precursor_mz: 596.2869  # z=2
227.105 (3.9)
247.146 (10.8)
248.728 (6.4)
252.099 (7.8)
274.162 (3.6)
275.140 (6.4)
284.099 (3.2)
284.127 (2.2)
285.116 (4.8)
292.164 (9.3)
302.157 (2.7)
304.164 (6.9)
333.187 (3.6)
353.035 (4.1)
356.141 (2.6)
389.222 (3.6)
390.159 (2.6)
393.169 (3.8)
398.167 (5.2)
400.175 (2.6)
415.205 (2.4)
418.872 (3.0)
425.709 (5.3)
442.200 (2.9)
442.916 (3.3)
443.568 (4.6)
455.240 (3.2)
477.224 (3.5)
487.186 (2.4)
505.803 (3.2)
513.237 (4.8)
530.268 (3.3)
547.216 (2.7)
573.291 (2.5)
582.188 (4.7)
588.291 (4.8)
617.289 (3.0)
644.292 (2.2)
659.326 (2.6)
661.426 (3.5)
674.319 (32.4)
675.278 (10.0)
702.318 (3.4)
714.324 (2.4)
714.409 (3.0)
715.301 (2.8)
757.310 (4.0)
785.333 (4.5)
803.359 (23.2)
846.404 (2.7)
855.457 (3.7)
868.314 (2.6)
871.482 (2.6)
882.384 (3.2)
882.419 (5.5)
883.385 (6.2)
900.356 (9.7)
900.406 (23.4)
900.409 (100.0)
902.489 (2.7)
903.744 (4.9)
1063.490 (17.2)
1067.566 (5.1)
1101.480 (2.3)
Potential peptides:
1. KYPEGSPEER [0.99]
Modified residues: none; Chemical formula: C51H78N14O19; Calculated mass: 1190.5568 Da; Precursor error: +2.1 ppm; Explained intensity: 37%; Protein: Protein-glutamine gamma-glutamyltransferase 2 (Tgm2, P21981); Location: 444-453; Taxon: Mus musculus; Neutral mass: 1190.559 Da
Peak annotations: 304.164 y2, 530.268 y4, 617.289 y5, 674.319 y6, 803.359 y7, 900.406 y8, 1063.490 y9, 292.164 b2, 389.222 b3, 513.237 y4-NH3, 785.333 y7-H2O, 393.169 y7-H2O++, 882.384 y8-H2O, 883.385 y8-NH3, 442.200 y8-NH3++, 274.162 b2-H2O, 275.140 b2-NH3, 644.292 b6-H2O, 284.127 int(PEG)

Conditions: Source species: Mus musculus. For digestion, trypsin was used. MS used: impact II.